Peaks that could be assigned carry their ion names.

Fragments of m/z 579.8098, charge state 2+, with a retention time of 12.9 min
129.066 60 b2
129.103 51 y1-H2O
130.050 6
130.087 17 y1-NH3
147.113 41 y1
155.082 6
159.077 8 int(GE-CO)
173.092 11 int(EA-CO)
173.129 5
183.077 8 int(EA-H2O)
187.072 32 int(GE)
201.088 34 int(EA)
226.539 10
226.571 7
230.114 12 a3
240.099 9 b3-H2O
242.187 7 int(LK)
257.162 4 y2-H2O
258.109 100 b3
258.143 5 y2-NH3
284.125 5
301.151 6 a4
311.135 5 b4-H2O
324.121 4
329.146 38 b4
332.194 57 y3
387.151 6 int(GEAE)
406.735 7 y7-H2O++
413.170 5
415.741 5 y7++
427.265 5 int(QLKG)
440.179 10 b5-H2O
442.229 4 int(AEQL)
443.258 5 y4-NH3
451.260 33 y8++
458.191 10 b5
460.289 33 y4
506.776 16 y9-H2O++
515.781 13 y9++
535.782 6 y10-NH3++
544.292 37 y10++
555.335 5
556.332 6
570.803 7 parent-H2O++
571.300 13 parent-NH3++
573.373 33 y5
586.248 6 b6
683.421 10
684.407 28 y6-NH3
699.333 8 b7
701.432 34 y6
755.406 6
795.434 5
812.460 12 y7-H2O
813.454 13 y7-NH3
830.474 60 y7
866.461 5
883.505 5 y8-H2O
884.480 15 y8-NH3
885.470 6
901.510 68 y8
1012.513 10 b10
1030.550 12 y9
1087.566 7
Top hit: AGEAEQLKGQK
Chance of being right: 99%
Next best: -
Modifications: none; Calculated mass: 1157.6041 Da; Explained intensity: 91%; Bonds covered: 9 of 10; Specificity: one end was not made by the enzyme; Order not shown by the fragments: G9-Q10

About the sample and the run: Source organism: Fervidobacterium pennivorans DSM 9078. Protease: trypsin. Acquisition instrument: Orbitrap Exploris 480.